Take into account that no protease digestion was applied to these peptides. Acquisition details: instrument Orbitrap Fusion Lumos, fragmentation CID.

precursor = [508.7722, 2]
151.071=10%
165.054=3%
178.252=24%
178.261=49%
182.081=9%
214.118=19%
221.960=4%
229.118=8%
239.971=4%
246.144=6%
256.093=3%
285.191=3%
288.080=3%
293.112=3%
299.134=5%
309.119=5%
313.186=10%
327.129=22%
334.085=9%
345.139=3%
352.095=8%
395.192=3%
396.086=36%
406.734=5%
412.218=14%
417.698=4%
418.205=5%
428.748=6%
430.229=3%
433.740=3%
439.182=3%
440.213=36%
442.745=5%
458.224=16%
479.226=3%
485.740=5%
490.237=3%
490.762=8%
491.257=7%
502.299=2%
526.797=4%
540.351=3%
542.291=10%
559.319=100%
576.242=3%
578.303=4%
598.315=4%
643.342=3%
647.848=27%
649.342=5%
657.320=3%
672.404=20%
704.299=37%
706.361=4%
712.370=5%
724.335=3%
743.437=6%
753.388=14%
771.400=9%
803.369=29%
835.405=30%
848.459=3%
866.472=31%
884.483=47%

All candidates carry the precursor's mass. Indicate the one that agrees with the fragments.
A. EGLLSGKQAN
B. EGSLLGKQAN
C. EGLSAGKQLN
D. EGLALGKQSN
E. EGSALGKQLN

Selected: E, EGSALGKQLN.

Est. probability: 99%
Fragment ions: 229.12 = y2-NH3, 246.14 = y2, 256.09 = b3-H2O, 327.13 = b4-H2O, 345.14 = b4, 406.73 = y8-H2O 2+, 430.23 = a5, 433.74 = b9-H2O 2+, 440.21 = b5-H2O, 442.75 = b9 2+, 458.22 = b5, 502.30 = y4, 542.29 = y5-NH3, 559.32 = y5, 643.34 = b7, 672.40 = y6, 743.44 = y7, 753.39 = b8-H2O, 771.40 = b8, 866.47 = b9-H2O, 884.48 = b9